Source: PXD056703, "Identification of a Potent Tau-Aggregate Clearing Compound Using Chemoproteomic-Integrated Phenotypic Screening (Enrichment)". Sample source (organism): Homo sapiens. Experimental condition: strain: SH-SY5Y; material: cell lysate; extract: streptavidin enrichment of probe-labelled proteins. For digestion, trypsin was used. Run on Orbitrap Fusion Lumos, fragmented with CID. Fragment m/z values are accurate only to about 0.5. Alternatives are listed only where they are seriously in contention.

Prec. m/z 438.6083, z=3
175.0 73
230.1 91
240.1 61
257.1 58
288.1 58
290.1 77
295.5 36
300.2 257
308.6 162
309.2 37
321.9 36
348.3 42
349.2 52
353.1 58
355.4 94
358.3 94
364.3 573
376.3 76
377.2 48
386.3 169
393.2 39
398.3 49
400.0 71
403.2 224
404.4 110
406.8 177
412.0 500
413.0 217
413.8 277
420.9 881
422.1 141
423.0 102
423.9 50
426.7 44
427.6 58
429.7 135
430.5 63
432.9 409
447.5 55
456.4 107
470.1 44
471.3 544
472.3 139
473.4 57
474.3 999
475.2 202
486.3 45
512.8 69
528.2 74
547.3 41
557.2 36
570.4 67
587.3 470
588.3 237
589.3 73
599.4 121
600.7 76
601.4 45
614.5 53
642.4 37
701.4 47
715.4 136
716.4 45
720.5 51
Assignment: IK[+229.1629]QQIALDR (0.99)
PTMs: a TMT 6/10/11-plex tag on K2 | Monoisotopic mass: 1312.8030 Da | Explained intensity: 63% | Bond coverage: 7 of 8
Interpreted peaks: {"175.0": "y(1)+", "290.1": "y(2)+", "300.2": "b(3)++", "355.4": "b(4)-H2O++", "358.3": "y(6)++", "364.3": "b(4)++", "386.3": "y(3)-NH3+", "403.2": "y(3)+", "420.9": "b(5)++", "422.1": "y(7)++", "432.9": "precursor-H2O+++", "456.4": "b(6)++", "471.3": "b(2)+", "472.3": "b(2)+ 13C", "474.3": "y(4)+", "475.2": "y(4)+ 13C", "512.8": "b(7)++", "587.3": "y(5)+", "588.3": "y(5)+ 13C", "599.4": "b(3)+", "715.4": "y(6)+", "716.4": "y(6)+ 13C"}